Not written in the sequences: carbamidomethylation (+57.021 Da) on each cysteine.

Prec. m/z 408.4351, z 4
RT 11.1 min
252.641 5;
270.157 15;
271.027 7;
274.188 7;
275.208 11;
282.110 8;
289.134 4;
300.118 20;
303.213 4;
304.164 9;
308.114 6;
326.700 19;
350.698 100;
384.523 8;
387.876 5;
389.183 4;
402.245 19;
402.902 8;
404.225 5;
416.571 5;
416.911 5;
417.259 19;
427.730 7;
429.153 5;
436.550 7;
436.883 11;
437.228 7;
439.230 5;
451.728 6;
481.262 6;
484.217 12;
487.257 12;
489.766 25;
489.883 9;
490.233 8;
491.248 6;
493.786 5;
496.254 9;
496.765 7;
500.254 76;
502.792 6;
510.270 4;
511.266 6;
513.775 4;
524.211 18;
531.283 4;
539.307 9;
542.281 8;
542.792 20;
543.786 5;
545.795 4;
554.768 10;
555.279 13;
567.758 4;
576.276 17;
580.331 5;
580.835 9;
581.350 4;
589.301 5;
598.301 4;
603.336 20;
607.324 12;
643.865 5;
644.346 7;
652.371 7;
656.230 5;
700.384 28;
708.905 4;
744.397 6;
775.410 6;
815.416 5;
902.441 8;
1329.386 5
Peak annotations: 270.157 -> y4^2, 274.188 -> y2, 326.700 -> y5^2, 384.523 -> y9^3, 402.245 -> y3, 427.730 -> y7^2, 436.550 -> y11^3, 487.257 -> y8-H2O^2, 496.254 -> y8^2, 539.307 -> y4, 567.758 -> y9-NH3^2, 576.276 -> y9^2
Best match: YCGVCHSDLHQVR
Confidence: 99%
Elemental formula: C67H103N23O21S2 | Calculated mass: 1629.7140 Da | Matched intensity: 17% | Protein: Oxidoreductase, zinc-binding dehydrogenase family (MXAN_7323, Q1CVY7) | Location: 37-49

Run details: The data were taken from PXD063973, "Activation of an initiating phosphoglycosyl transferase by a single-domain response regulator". The sample was prepared from Myxococcus xanthus DK 1622. Sample details: strain: DK1622 background; material: cells. For digestion, trypsin was used. Mass spectrometer: Orbitrap Exploris 480. Fragmentation method: HCD.